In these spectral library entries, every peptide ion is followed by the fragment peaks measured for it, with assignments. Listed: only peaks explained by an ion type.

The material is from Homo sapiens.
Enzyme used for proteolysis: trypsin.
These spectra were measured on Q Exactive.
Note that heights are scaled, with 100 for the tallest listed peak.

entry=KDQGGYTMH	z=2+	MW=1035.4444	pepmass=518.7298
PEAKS
(156.077,100) [y1]
(110.072,54) [Imm-H]
(287.117,15) [y2]
(908.357,12) [y8]
(388.165,9) [y3]
(776.305,8) [y7-NH3]
(665.272,8) [y6]
(226.119,6) [b2-H2O]
(101.108,6) [a1]
(244.129,6) [b2]
(104.053,6) [Imm-M]
(510.215,5) [precursor-NH3²⁺]
(750.342,5) [b7]
(881.379,5) [b8]
(136.076,5) [Imm-Y]
(227.103,3) [b2-NH3]
(732.332,3) [b7-H2O]
(354.178,3) [b3-H2O]
Estimated probability: 99%

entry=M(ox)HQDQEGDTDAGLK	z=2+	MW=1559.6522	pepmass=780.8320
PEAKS
(285.102,100) [b2]
(221.103,85) [b2-CH4SO]
(388.256,76) [y4]
(748.834,70) [precursor-CH4SO²⁺]
(1148.511,57) [y11]
(147.113,45) [y1]
(1276.563,45) [y12]
(129.102,38) [y1-H2O]
(1259.541,32) [y12-NH3]
(604.330,28) [y6]
(413.160,27) [b3]
(707.316,26) [y13²⁺]
(130.086,26) [y1-NH3]
(317.218,25) [y3]
(776.381,25) [y8]
(349.162,23) [b3-CH4SO]
(772.324,19) [precursor-NH3²⁺]
(528.185,18) [b4]
(1016.453,18) [y10-NH3]
(1033.473,15) [y10]
(260.197,15) [y2]
(905.422,13) [y9]
(656.245,13) [b5]
(244.093,11) [int QD]
(110.072,11) [Imm-H]
(785.288,10) [b6]
(257.106,9) [a2]
(719.353,9) [y7]
(503.281,9) [y5]
(464.189,8) [b4-CH4SO]
(1173.408,8) [b10]
(266.124,6) [int HQ]
(171.112,6) [int GL]
(771.834,6) [precursor-H2O²⁺]
(698.800,5) [y13-NH3²⁺]
(267.090,5) [b2-H2O]
Estimated probability: 99%

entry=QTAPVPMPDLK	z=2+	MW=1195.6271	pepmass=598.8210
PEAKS
(700.368,100) [y6]
(472.276,58) [y4]
(169.133,43) [int PV-CO]
(896.489,38) [y8]
(260.196,34) [y2]
(230.113,25) [b2]
(212.103,25) [b2-H2O]
(283.139,22) [b3-H2O]
(589.814,17) [precursor-H2O²⁺]
(967.525,15) [y9]
(213.087,15) [b2-NH3]
(197.128,12) [int PV]
(147.113,12) [y1]
(441.179,11) [int PMPD]
(919.432,11) [b9-H2O]
(479.261,10) [b5-H2O]
(129.102,10) [y1-H2O]
(326.171,9) [int PDL]
(229.100,9) [int PM]
(301.150,8) [b3]
(381.176,8) [b4-NH3]
(202.118,8) [a2]
(101.071,7) [a1]
(799.435,7) [y7]
(554.262,7) [int PMPDL]
(454.265,5) [y4-H2O]
(603.316,5) [y5]
(130.086,5) [y1-NH3]
(201.105,5) [int PM-CO]
(707.352,5) [b7-H2O]
(169.097,5) [int AP]
(350.688,4) [y6²⁺]
(242.186,4) [y2-H2O]
(682.357,4) [y6-H2O]
(268.165,3) [int APV]
(294.180,3) [int PVP]
(425.220,3) [int PVPM]
(1032.516,2) [b10-H2O]
(1068.574,2) [y10]
Estimated probability: 99%